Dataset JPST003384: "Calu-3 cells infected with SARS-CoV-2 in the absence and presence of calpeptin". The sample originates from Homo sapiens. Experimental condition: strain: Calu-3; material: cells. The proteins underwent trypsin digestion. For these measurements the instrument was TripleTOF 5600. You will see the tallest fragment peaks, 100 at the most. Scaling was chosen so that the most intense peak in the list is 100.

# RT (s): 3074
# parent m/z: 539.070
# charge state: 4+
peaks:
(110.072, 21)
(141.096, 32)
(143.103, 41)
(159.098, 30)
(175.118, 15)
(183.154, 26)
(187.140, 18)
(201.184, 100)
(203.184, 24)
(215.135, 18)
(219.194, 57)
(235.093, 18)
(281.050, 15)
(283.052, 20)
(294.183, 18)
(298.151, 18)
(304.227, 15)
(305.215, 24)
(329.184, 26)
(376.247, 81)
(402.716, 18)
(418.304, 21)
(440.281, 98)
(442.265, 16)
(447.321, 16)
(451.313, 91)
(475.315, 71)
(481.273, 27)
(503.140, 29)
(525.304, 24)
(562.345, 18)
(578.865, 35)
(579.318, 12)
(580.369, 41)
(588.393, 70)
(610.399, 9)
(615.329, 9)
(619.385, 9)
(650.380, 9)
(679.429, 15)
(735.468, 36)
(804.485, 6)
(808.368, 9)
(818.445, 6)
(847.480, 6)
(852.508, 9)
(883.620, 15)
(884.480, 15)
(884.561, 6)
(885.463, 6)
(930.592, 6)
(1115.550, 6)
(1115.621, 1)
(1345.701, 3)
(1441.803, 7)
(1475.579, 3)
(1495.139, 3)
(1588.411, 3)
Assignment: (itraq8)-AVIFC(mmts)LSADK(itraq8)K(itraq8), probability 0.99
Formula: C76[13C]21H165N22[15N]3O24S2
Calculated monoisotopic mass: 2152.2516 Da
Share of listed intensity explained: 31%
Cleavages seen: 8 of 10
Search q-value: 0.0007
From protein: Destrin (DSTN, P60981)
Location: 35-45
Taxon: Homo sapiens
Order not shown by the fragments: S7-D9
Fragment assignments:
451.31: y_1
883.62: y_2
578.87: y_5(2+)
376.25: b_1
475.32: b_2
588.39: b_3
735.47: b_4
884.48: b_5
447.32: a_2